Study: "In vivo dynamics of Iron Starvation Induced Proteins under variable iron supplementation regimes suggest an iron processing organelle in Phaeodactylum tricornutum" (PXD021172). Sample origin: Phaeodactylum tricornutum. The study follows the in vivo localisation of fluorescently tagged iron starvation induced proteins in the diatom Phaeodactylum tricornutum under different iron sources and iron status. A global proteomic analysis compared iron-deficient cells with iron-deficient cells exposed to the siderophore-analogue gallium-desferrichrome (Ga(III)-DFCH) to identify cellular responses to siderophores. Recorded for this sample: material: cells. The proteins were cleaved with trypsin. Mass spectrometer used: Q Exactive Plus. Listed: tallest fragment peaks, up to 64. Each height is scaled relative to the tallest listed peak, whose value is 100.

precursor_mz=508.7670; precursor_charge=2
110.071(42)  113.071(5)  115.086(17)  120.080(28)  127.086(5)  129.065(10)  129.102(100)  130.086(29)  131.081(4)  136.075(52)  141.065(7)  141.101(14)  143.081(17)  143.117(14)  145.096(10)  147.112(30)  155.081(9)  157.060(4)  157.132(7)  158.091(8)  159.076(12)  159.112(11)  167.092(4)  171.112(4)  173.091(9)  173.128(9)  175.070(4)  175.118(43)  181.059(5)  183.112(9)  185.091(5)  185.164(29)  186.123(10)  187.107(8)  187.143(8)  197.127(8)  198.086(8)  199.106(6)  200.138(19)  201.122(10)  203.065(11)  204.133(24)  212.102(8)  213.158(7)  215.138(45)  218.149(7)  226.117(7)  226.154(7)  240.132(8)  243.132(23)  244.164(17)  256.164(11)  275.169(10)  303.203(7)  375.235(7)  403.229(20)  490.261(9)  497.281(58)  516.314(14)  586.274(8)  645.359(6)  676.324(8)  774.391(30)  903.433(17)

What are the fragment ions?
147.112	y1
218.149	y2
275.169	y3
403.229	y5
516.314	y6
645.359	y7
774.391	y8
903.433	y9
243.132	b2
129.102	y1-H2O
130.086	y1-NH3
200.138	y2-H2O
201.122	y2-NH3
215.138	a2

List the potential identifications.
IEEELGAGAK
How sure: 99%